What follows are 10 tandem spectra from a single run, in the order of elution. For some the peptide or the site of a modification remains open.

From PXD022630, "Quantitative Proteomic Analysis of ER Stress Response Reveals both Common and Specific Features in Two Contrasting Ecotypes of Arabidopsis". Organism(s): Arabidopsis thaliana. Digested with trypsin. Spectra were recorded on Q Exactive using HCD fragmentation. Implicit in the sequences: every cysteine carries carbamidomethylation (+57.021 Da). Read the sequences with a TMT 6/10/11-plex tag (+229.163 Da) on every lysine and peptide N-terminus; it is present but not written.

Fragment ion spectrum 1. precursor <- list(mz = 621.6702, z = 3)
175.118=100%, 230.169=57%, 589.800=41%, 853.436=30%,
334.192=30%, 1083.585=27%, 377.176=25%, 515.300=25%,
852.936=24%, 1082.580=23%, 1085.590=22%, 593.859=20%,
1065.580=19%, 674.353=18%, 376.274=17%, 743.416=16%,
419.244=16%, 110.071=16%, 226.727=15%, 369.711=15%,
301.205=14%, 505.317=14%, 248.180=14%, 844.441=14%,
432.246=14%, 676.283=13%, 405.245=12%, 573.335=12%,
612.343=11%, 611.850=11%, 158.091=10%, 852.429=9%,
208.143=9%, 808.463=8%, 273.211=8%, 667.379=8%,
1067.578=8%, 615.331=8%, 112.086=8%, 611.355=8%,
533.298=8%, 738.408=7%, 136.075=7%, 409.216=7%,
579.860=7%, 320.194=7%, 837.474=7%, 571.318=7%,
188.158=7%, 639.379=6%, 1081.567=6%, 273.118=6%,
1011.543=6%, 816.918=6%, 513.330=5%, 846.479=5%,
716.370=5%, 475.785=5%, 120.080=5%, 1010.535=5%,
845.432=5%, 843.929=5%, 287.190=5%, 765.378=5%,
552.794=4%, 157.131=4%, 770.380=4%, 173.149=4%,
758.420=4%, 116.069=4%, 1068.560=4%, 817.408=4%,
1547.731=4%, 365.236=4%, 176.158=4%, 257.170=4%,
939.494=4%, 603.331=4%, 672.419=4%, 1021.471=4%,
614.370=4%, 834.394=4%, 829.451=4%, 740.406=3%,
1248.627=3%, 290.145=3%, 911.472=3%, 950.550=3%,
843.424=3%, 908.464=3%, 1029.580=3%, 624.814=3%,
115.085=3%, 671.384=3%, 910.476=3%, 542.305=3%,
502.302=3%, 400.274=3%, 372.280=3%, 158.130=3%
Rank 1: GLDVGSAKPSDSDR as its M+1 isotope (prob. 99%)
Chemical formula: C72[13C]8H134N20[15N]2O28
Precursor neutral mass: 1861.989 Da (M+1 peak)
Order taken from the database: P9-D11
Explained peaks: 112.086 imm(R-NH3); 158.091 y1-NH3+; 175.118 y1+; 230.169 intact tag; 273.118 y2-NH3+; 287.190 b1+; 290.145 y2+; 372.280 a2+; 377.176 y3+; 400.274 b2+; 515.300 b3+; 552.794 y8++; 593.859 b8++; 614.370 b4+; 615.331 precursor-H2O+++; 624.814 y10++; 671.384 b5+; 674.353 y11++; 676.283 y6+; 740.406 b6-H2O+; 743.416 b11++; 758.420 b6+; 829.451 b7+; 844.441 b13++; 1248.627 y10+

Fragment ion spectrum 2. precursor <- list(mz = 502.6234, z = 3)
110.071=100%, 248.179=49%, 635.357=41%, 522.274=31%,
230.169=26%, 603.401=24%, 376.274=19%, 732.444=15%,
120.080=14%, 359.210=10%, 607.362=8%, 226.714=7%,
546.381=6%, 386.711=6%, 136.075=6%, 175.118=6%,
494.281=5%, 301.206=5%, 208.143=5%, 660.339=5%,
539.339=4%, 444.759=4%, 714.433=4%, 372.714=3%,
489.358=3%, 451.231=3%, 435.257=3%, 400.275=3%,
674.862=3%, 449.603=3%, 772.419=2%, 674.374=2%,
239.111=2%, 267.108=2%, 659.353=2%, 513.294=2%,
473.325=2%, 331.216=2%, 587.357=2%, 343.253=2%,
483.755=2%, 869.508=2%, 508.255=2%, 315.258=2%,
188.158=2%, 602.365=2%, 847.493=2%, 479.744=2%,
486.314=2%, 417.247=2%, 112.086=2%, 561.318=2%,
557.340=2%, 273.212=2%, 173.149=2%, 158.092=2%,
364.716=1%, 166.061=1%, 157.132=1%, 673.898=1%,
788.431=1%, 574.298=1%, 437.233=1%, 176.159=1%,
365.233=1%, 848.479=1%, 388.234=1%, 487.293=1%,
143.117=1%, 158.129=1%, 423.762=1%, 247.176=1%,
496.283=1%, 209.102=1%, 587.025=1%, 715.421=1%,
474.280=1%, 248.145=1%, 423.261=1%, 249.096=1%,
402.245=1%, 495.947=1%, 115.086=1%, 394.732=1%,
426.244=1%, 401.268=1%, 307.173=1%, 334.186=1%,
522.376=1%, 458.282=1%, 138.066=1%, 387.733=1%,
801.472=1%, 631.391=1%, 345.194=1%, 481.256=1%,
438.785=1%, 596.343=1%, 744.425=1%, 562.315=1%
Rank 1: EYIHEGGLK as its M+2 isotope (prob. 99%)
Chemical formula: C63[13C]8H112N14[15N]2O19
Precursor neutral mass: 1504.848 Da (M+2 peak)
Order taken from the database: none
Explained peaks: 110.071 imm(H); 136.075 imm(Y); 230.169 intact tag; 239.111 internal HE-CO; 249.096 internal HE-H2O; 267.108 internal HE; 331.216 a1+; 359.210 b1+; 376.274 y1+; 386.711 b4++; 426.244 y6-H2O++; 435.257 y6++; 451.231 b5++; 479.744 b6++; 489.358 y2+; 494.281 a2+; 495.947 precursor-H2O+++; 496.283 precursor-NH3+++; 508.255 b7++; 522.274 b2+; 546.381 y3+; 603.401 y4+; 607.362 a3+; 635.357 b3+; 714.433 y5-H2O+; 715.421 y5-NH3+; 732.444 y5+; 744.425 a4+; 772.419 b4+; 869.508 y6+

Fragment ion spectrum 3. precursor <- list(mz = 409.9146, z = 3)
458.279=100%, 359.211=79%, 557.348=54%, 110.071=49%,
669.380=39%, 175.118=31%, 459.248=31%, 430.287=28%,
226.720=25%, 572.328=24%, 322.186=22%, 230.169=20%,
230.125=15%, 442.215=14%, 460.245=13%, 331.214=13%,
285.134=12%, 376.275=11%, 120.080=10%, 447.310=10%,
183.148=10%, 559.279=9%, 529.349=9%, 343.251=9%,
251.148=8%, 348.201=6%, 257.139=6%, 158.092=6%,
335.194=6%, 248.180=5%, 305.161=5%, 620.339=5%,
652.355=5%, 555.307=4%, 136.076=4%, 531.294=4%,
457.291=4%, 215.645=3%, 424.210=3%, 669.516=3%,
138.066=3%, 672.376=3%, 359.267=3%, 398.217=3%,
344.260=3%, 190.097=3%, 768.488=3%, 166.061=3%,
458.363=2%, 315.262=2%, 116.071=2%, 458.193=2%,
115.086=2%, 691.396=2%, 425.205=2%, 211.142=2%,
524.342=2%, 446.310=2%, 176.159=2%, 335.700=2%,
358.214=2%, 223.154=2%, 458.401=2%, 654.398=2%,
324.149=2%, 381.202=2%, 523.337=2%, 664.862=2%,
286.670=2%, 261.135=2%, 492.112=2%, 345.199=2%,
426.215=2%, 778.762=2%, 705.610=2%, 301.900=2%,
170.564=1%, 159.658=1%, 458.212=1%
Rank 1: EVVPLHFR as its M+2 isotope (prob. 99%)
Chemical formula: C55[13C]4H93N14[15N]O13
Precursor neutral mass: 1226.722 Da (M+2 peak)
Order taken from the database: none
Explained peaks: 110.071 imm(H); 120.080 imm(F); 158.092 y1-NH3+; 175.118 y1+; 183.148 internal PL-CO; 211.142 internal PL; 223.154 internal LH-CO; 230.125 y3++; 230.169 intact tag; 251.148 internal LH; 257.139 internal HF-CO; 285.134 internal HF; 286.670 y4++; 305.161 y2-NH3+; 322.186 y2+; 331.214 a1+; 335.194 y5++; 335.700 y5++ M+1; 348.201 internal PLH; 359.211 b1+; 398.217 internal LHF; 430.287 a2+; 442.215 y3-NH3+; 458.279 b2+; 459.248 y3+; 460.245 y3+ M+1; 529.349 a3+; 557.348 b3+; 572.328 y4+; 652.355 y5-NH3+; 654.398 b4+; 669.380 y5+

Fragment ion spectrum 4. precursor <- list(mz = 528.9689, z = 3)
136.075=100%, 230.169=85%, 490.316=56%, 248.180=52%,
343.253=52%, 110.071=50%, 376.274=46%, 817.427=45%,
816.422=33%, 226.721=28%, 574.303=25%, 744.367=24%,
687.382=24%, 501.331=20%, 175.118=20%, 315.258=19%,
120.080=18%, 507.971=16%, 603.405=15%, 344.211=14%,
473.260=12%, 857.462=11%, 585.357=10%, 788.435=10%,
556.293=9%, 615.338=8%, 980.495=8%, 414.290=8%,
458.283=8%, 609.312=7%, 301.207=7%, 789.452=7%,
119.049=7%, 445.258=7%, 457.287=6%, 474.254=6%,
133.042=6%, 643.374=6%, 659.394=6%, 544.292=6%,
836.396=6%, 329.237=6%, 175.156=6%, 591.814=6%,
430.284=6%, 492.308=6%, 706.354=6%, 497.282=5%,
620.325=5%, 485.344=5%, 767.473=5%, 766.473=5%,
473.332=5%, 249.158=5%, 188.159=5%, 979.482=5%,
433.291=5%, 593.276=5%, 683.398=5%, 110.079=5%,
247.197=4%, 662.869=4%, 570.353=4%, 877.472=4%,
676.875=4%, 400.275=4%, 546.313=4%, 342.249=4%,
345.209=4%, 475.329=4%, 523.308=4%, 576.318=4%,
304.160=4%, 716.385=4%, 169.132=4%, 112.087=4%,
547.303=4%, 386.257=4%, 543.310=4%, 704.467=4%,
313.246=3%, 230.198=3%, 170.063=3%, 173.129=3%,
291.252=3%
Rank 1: NETLEYINK as its M+3 isotope (prob. 99%)
Chemical formula: C65[13C]8H118N14[15N]2O22
From protein: Feruloyl CoA ortho-hydroxylase 1 (F6'H1, Q9LHN8)
Precursor neutral mass: 1583.885 Da (M+3 peak)
Order taken from the database: none
Explained peaks: 136.075 imm(Y); 230.169 intact tag; 344.211 b1+; 345.209 b1+ M+1; 376.274 y1+; 445.258 a2+; 473.260 b2+; 490.316 y2+; 546.313 a3+; 556.293 b3-H2O+; 574.303 b3+; 603.405 y3+; 659.394 a4+; 687.382 b4+; 766.473 y4+; 767.473 y4+ M+1; 788.435 a5+; 816.422 b5+; 817.427 b5+ M+1; 877.472 y5-H2O+; 979.482 b6+; 980.495 b6+ M+1

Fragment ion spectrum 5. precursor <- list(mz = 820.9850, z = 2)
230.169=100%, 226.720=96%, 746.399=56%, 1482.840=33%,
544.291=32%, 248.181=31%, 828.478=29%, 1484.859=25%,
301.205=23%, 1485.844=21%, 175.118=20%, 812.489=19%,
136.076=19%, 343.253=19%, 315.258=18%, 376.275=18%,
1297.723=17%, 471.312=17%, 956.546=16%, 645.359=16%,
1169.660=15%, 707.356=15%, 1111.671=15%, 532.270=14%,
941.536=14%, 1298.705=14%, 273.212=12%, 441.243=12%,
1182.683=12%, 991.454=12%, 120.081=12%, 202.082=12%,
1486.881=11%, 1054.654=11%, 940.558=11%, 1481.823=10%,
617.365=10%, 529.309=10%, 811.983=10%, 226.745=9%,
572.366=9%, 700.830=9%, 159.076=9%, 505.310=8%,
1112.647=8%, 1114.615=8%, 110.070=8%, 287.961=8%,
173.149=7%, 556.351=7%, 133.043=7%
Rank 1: LQTQQILGAPVSR as its M+1 isotope (prob. 99%)
Chemical formula: C69[13C]4H127N20[15N]O21
Precursor neutral mass: 1639.955 Da (M+1 peak)
Order taken from the database: P10-S12
Explained peaks: 175.118 y1+; 230.169 intact tag; 315.258 a1+; 343.253 b1+; 441.243 y4-NH3+; 471.312 b2+; 529.309 y5+; 572.366 b3+; 811.983 precursor-NH3++; 812.489 y8+; 828.478 b5+; 940.558 y9+; 1054.654 b7+; 1111.671 b8+; 1169.660 y11+; 1182.683 b9+; 1297.723 y12+; 1298.705 y12+ M+1

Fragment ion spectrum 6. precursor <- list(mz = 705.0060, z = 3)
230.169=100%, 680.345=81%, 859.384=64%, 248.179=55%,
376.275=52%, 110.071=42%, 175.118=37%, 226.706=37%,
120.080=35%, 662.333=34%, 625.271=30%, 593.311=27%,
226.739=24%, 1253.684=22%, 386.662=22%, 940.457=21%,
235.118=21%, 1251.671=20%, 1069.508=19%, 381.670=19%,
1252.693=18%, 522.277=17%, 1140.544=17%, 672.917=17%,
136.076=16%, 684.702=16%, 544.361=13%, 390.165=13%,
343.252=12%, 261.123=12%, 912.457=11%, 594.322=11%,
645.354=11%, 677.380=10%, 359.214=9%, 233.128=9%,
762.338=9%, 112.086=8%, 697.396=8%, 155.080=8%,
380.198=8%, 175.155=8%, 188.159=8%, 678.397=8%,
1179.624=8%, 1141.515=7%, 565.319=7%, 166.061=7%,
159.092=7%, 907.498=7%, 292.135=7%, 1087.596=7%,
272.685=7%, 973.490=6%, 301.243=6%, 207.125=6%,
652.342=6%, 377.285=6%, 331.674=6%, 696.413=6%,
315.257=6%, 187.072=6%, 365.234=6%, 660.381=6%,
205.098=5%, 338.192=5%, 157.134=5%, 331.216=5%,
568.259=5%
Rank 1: EYASPYEALPHGFMDR as its M+1 isotope (prob. 99%)
Chemical formula: C93[13C]4H139N22[15N]O28S
Precursor neutral mass: 2111.996 Da (M+1 peak)
Order taken from the database: P5-Y6, F13-D15
Explained peaks: 110.071 imm(H); 112.086 imm(R-NH3); 120.080 imm(F); 136.076 imm(Y); 175.118 y1+; 205.098 internal GF; 207.125 internal PH-CO; 230.169 intact tag; 233.128 internal PY-CO; 235.118 internal PH; 261.123 internal PY; 292.135 internal PHG; 331.216 a1+; 359.214 b1+; 381.670 y6++; 390.165 internal PYE; 522.277 b2+; 565.319 a3+; 568.259 y4+; 593.311 b3+; 594.322 b3+ M+1; 625.271 y5+; 652.342 a4+; 662.333 b4-H2O+; 680.345 b4+; 762.338 y6+; 859.384 y7+; 912.457 a6+; 940.457 b6+; 1069.508 b7+; 1140.544 b8+

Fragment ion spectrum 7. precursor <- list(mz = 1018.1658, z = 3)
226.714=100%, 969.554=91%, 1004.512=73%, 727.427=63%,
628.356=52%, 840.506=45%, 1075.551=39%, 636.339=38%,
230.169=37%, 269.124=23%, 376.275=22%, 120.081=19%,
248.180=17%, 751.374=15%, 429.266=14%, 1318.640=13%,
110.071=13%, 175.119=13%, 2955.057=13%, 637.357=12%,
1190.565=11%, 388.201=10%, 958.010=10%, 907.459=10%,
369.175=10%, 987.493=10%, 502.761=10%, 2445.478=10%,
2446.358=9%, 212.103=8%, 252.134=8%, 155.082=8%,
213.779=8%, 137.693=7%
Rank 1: AQAQVLEPNGFSFDGADAPGVDYALNR as its M+1 isotope (prob. 50%); else AQAQVLEPN[Deamidated]GFSFDGADAPGVDYALNR (prob. 45%)
The extra dalton could be deamidation or an isotope peak.
Precursor neutral mass: 3051.476 Da (M+1 peak)
Explained peaks (best match): 120.081 imm(F); 155.082 internal PG; 175.119 y1+; 212.103 internal PN; 230.169 intact tag; 269.124 internal PNG; 369.175 internal PGVD; 429.266 b2+; 502.761 y9++; 628.356 b4+; 636.339 y5+; 727.427 b5+; 751.374 y6+; 840.506 b6+; 907.459 y8+; 969.554 b7+; 987.493 y9-NH3+; 1004.512 y9+; 1075.551 y10+; 1190.565 y11+; 1318.640 y13+

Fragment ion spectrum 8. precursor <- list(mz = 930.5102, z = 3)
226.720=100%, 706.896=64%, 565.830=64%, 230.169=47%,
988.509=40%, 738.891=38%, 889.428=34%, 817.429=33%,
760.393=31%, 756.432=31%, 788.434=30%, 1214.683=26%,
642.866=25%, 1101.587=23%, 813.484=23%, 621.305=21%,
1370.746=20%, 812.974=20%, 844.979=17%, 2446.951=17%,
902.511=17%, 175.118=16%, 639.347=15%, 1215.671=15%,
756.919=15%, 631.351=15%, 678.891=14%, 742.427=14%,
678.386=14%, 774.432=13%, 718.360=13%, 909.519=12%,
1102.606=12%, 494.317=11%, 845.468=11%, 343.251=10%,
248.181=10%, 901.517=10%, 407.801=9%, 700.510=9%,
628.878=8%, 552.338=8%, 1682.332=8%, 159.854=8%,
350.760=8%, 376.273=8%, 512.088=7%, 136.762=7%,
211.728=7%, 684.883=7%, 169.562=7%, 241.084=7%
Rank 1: LKPW[Dioxidation]DM[Oxidation]AAGVLIVEEAGGAVTR (prob. 85%)
Chemical formula: C118[13C]8H207N29[15N]2O37S
Precursor neutral mass: 2788.509 Da
Order taken from the database: P3-D5, A16-T21
Explained peaks: 175.118 y1+; 230.169 intact tag; 343.251 b1+; 350.760 b2++; 565.830 b5++; 631.351 y7+; 639.347 b6++; 700.510 b2+; 738.891 b9++; 756.919 y16++; 760.393 y8+; 788.434 b10++; 844.979 b11++; 845.468 b11++ M+1; 889.428 y9+; 901.517 b12++; 988.509 y10+; 1101.587 y11+; 1102.606 y11+ M+1; 1214.683 y12+; 1215.671 y12+ M+1; 1370.746 y14+

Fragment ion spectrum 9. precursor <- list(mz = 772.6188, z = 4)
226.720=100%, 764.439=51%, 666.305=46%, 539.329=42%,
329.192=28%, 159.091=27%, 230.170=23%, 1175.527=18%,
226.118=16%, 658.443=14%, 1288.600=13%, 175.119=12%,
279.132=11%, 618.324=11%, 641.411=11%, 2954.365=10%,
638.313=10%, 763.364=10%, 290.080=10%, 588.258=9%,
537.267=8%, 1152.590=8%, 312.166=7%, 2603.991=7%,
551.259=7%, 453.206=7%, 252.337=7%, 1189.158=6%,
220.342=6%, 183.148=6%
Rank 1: FCEPPEEGLMCELLWSDPQPLPGR as its M+1 isotope (prob. 90%)
Chemical formula: C134[13C]4H209N32[15N]O41S3
Precursor neutral mass: 3086.446 Da (M+1 peak)
Order taken from the database: F1-C2, P5-G8, M10-L14, W15-D17, P18-Q19, P20-L21, P22-G23
Explained peaks: 159.091 imm(W); 175.119 y1+; 226.118 internal PQ; 230.170 intact tag; 290.080 internal CE; 312.166 y3-NH3+; 329.192 y3+; 537.267 b2+; 539.329 y5+; 638.313 a3+; 666.305 b3+; 763.364 b4+; 764.439 y7+; 1152.590 y10+; 1175.527 b8+; 1288.600 b9+

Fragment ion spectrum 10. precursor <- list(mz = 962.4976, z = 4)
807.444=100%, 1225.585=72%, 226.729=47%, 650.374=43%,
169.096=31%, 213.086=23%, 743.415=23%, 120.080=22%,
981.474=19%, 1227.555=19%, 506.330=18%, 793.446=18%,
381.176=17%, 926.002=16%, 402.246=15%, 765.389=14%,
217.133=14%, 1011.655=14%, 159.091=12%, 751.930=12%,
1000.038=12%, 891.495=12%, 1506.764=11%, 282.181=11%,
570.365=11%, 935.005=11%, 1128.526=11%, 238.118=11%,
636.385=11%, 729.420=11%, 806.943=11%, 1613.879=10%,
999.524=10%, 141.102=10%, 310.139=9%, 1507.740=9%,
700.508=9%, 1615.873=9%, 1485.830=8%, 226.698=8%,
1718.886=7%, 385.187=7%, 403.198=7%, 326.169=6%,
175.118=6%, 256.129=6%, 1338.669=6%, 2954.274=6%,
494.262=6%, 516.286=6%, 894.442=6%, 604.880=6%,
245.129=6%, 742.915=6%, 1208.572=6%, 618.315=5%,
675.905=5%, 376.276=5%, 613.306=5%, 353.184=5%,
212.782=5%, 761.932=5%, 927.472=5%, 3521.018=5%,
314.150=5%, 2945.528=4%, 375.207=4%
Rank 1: LKPVDQCWQPASFLPDPALPFSEFTDQVR (prob. 99%)
Chemical formula: C172[13C]8H270N40[15N]2O49S
Precursor neutral mass: 3845.961 Da
Cleavage: one end was not made by the enzyme
Order taken from the database: L1-K2, P3-D5, P10-A11, F13-D16, P17-A18, T25-D26, Q27-V28
Explained peaks: 120.080 imm(F); 141.102 internal PA-CO; 159.091 imm(W); 169.096 internal PA; 175.118 y1+; 213.086 internal PD; 217.133 internal PF-CO; 238.118 internal PAS-H2O; 245.129 internal PF; 256.129 internal PAS; 282.181 internal PAL; 310.139 internal PDP; 326.169 internal LPD; 381.176 internal PDPA; 402.246 y3+; 403.198 internal PASF; 494.262 internal PDPAL; 506.330 b5++; 516.286 internal PASFL; 570.365 b6++; 613.306 y10++; 618.315 y5+; 650.374 b7++; 700.508 b2+; 743.415 b8++; 765.389 y6+; 807.444 b9++; 891.495 b11++; 894.442 y7+; 926.002 b12-H2O++; 935.005 b12++; 981.474 y8+; 999.524 b13-H2O++; 1000.038 b13-NH3++; 1011.655 b5+; 1128.526 y9+; 1208.572 y10-NH3+; 1225.585 y10+; 1338.669 y11+; 1485.830 b8+; 1506.764 y13+; 1613.879 b9+